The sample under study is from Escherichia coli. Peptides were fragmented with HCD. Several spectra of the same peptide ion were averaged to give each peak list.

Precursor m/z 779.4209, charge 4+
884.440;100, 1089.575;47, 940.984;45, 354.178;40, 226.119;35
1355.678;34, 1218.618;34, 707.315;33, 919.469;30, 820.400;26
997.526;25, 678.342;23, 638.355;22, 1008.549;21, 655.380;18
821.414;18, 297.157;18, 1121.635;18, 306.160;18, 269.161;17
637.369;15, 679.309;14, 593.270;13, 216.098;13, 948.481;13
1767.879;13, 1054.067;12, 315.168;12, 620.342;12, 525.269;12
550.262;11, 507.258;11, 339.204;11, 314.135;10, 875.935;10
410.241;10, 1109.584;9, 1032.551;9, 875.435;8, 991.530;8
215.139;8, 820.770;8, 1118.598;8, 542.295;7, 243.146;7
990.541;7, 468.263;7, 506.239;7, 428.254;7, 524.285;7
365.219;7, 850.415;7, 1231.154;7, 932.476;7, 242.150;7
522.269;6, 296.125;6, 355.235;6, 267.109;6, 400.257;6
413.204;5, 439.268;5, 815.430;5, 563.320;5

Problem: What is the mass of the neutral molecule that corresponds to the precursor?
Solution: The calculation (m/z − 1.00728) × 4 returns 3113.654 Da.

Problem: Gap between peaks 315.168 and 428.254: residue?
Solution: The gap amounts to 113.086; the matching residue is leucine or isoleucine (L/I) at residue mass 113.084.

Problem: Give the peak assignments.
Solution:
216.098,b3
226.119,PQ internal
242.150,QL internal
267.109,HE internal
296.125,PDT-H2O internal
297.157,b4-H2O
306.160,y2
314.135,PDT internal
315.168,b4
339.204,IPQ internal
354.178,PQQ internal
355.235,QLI internal
400.257,a5
410.241,b5-H2O
413.204,PDTV internal
428.254,b5
506.239,y4
524.285,b6-H2O
525.269,b6-NH3
542.295,b6
550.262,PDTVH internal
593.270,y5
637.369,b7-H2O
638.355,b7-NH3
655.380,b7
678.342,y12^2
679.309,PDTVHE internal
707.315,y6
820.400,y7
820.770,y22^3
821.414,y7+i
875.435,y16-H2O^2
875.935,y16-NH3^2
884.440,y16^2
919.469,y8
932.476,y17-NH3^2
940.984,y17^2
990.541,b10-H2O
991.530,b10-NH3
997.526,y18^2
1008.549,b10
1032.551,y9
1054.067,y19^2
1089.575,y10
1109.584,y20-NH3^2
1121.635,b11
1218.618,y11
1355.678,y12
1767.879,y16

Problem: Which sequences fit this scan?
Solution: GGTVLNIPQQLILPDTVHEGIVINSAEMR
Confidence: confident, 99%

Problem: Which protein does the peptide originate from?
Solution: Probable L,D-transpeptidase YbiS (ybiS, P0AAX8), residues 81 to 109.